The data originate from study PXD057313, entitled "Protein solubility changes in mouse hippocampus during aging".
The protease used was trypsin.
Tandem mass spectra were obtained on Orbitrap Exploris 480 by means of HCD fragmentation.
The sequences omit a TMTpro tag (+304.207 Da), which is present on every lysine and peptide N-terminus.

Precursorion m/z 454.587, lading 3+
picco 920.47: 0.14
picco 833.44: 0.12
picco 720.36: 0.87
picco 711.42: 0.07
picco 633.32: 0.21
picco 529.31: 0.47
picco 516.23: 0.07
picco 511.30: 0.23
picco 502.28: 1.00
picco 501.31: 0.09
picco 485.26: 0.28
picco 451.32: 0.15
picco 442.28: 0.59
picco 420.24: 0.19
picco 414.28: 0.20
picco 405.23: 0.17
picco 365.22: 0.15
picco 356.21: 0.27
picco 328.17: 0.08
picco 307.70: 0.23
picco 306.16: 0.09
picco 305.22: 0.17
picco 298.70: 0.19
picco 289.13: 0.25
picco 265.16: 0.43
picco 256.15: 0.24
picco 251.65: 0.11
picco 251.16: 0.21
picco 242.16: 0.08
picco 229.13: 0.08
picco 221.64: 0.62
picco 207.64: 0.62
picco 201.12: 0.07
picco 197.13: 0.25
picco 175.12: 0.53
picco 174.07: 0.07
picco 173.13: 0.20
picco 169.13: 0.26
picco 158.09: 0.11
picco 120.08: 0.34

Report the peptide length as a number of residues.
9 residues.

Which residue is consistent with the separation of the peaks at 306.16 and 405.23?
Observed 99.07, residue mass 99.07, matched to valine (V).

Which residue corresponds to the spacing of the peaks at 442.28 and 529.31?
Observed 87.03, residue mass 87.03, matched to serine (S).

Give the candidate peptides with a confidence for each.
{"HSISMPVMR": 0.99}

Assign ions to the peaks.
175.12 y1 +R, 306.16 y2 +M, 405.23 y3 +V, 502.28 y4 +P, 251.65 y4²⁺, 633.32 y5 +M, 720.36 y6 +S, 833.44 y7 +I, 920.47 y8 +S, 442.28 b1 +H, 221.64 b1²⁺, 529.31 b2 +S, 265.16 b2²⁺, 365.22 b4²⁺ +IS, 158.09 y1-NH3, 289.13 y2-NH3, 485.26 y4-NH3, 511.30 b2-H2O, 256.15 b2-H2O²⁺, 711.42 b4-H2O, 356.21 b4-H2O²⁺, 414.28 a1, 501.31 a2, 169.13 int. PV-CO, 173.13 int. SI-CO, 197.13 int. PV, 201.12 int. SI, 328.17 int. MPV, 305.22 cleaved tag

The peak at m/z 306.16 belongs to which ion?
The m/z 306.16 peak is y2, meaning the last 2 residues (MR), charge 1+.

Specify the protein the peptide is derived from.
Tumor protein D54 (Tpd52l2, Q9CYZ2), residues 165 to 173.

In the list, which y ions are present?
y1, y2, y3, y4, y5, y6, y7 and y8.

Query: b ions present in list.
b1, b2 and b4.